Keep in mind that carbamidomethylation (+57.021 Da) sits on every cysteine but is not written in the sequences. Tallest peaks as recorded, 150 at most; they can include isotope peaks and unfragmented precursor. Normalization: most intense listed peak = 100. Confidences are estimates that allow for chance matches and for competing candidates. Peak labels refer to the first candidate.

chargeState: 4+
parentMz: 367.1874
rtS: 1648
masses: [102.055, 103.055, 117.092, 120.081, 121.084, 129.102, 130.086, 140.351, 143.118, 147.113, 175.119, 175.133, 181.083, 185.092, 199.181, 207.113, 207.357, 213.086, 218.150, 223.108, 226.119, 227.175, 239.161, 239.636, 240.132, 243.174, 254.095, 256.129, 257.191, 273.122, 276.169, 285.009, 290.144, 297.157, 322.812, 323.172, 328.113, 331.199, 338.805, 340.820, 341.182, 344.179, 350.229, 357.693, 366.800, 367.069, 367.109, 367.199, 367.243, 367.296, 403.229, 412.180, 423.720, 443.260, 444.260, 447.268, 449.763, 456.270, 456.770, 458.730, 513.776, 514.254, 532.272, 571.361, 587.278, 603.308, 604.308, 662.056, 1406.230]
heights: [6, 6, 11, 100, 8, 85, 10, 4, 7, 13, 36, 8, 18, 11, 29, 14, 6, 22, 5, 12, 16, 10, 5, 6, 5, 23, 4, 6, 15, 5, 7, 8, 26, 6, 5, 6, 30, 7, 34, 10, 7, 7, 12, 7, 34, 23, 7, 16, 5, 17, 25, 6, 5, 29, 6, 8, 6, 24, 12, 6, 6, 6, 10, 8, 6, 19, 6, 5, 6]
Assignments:
| m/z | ion |
|---|---|
| 102.055 | imm. E |
| 120.081 | imm. F |
| 121.084 | imm. F M+1 |
| 175.119 | y1 |
| 273.122 | y2-NH3 |
| 276.169 | b2 |
| 290.144 | y2 |
| 357.693 | y6-NH3++ |
| 403.229 | y3 |
| 423.720 | y7++ |
| 458.730 | b8-H2O++ |
| 514.254 | y4-H2O |
| 532.272 | y4 |
| 587.278 | y10-NH3++ |
| 603.308 | y5 |
| 604.308 | y5 M+1 |
Peptide call: FKETNDKAELDR (secure)
Chemical formula: C62H100N18O23
Mass error: -0.3 ppm
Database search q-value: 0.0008
Protein: Protein Red (Ik, Q9Z1M8)
Location: 519-530
Protein's organism: Mus musculus
Observed mass: 1464.720 Da
Stretches of unproven order: F1-K2, E3-N5, D6-K7

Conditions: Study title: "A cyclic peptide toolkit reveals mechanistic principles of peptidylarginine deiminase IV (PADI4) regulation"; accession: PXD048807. The analysed material came from Mus musculus. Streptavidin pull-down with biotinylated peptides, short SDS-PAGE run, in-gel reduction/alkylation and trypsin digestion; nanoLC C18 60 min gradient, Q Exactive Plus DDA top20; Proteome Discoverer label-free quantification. Digested with trypsin. The spectra were recorded with HCD fragmentation.